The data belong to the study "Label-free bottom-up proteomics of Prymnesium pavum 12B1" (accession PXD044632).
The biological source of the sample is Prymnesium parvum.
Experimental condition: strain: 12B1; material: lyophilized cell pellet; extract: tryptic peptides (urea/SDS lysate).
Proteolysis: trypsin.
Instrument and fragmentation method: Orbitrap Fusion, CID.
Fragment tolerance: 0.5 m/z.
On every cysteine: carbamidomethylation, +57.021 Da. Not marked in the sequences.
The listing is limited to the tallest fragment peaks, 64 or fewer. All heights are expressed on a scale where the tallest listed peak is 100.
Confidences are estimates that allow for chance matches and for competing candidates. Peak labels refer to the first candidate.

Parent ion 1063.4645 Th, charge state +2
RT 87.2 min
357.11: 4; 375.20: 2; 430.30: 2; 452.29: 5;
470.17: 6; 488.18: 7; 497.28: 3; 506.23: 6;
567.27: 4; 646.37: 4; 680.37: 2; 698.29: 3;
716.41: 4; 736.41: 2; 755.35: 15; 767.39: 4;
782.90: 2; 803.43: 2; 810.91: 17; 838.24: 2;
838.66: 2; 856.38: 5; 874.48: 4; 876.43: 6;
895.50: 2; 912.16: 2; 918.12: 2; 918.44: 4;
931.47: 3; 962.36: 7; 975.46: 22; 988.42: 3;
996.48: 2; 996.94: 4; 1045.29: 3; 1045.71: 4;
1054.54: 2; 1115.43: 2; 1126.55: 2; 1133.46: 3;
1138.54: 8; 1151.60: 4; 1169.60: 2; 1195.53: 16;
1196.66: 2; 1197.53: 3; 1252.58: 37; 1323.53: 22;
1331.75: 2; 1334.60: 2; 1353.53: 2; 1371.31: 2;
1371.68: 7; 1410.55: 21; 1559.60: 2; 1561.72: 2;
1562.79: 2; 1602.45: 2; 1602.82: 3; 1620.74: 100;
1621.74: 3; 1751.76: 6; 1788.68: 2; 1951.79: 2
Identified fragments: 452.29 is y3; 567.27 is y4; 698.29 is y5; 755.35 is y6; 918.44 is y7; 975.46 is y8; 1138.54 is y9; 1195.53 is y10; 1252.58 is y11; 1323.53 is y12; 1410.55 is y13; 1620.74 is y15; 810.91 is y15 2+; 1751.76 is y16; 876.43 is y16 2+; 375.20 is b4; 506.23 is b5; 716.41 is b7; 803.43 is b8; 874.48 is b9; 931.47 is b10; 988.42 is b11; 1151.60 is b12; 1371.68 is b14; 1559.60 is b16; 1788.68 is b18; 1951.79 is b19; 680.37 is y5-H2O; 1602.82 is y15-H2O; 357.11 is b4-H2O; 488.18 is b5-H2O; 856.38 is b9-H2O; 1133.46 is b12-H2O; 1054.54 is precursor-H2O 2+; 1196.66 is y10 isotope; 1621.74 is y15 isotope
Hits:
#1 TTTAMPLSAGGYGYGMDNYR 99%
PTMs: none
Elemental formula: C91H136N24O31S2
Theoretical neutral mass: 2124.9245 Da
Bond coverage: 15 of 19
Source protein: Uncharacterized protein (AB1Y20_014688, A0AB34IBK7)
Protein positions: 201-220
Observed mass: 2124.914 Da
Order not shown by the fragments: T1-A4, P6-L7